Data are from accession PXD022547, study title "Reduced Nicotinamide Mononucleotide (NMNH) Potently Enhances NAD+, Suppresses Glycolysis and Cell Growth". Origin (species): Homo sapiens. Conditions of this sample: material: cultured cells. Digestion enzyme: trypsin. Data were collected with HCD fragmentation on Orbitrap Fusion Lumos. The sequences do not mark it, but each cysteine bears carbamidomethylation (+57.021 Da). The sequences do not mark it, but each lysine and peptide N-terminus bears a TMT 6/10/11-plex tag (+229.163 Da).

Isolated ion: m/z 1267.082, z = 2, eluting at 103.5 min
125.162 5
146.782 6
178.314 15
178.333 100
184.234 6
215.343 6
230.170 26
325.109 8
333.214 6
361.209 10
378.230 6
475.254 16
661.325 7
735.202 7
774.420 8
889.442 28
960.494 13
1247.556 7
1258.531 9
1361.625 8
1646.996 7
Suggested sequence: MNWIDAPDDVFYMATEETR
Est. probability: 0.90
PTMs: only the fixed ones
Molecular formula: C109[13C]4H166N25[15N]O36S2
Intensity explained: 41%
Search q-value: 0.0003
Protein match: Metastasis-associated protein MTA1 (MTA1, Q13330)
Neutral mass: 2532.149 Da
Fragment assignments:
intact tag	230.170
a1	333.214
b1	361.209
b2	475.254
b3	661.325
b4	774.420
b5	889.442
b6	960.494
y11	1361.625